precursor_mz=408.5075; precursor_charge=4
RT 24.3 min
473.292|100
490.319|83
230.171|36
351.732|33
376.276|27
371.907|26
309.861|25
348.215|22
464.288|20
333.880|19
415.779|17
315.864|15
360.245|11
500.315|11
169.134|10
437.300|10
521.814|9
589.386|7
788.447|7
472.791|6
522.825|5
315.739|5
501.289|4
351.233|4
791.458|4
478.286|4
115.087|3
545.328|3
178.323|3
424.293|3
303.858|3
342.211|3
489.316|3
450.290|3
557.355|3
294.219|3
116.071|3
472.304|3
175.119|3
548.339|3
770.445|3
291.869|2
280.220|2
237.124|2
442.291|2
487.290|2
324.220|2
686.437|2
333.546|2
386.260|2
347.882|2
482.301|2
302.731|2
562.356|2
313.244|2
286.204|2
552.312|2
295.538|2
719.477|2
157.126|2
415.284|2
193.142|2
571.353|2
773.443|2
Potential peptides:
1. K[+229.1629]DK[+229.1629]DPVNK[+229.1629] [70%]
2. [+229.1629]-KDK[+229.1629]DPVNK[+229.1629] [15%]
Localization is not certain.
From protein: Small ribosomal subunit protein eS25 (RPS25, P62851) | Residues: 18-25 | Protein's organism: Homo sapiens | Observed mass: 1630.001 Da
Peak annotations (top candidate): b2 = 473.292; y2 = 490.319; cleaved tag = 230.171; y1 = 376.276; b5(3+) = 348.215; b4-18(2+) = 464.288; b3(2+) = 415.779; b4(3+) = 315.864; b5(2+) = 521.814; y3 = 589.386; y4 = 686.437; b6(2+) = 571.353

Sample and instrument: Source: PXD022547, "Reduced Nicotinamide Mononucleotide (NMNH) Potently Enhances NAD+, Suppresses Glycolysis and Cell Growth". The biological source of the sample is Homo sapiens. Sample details: material: cultured cells. Enzyme: trypsin. Spectra were acquired by HCD fragmentation; the instrument was Orbitrap Fusion Lumos.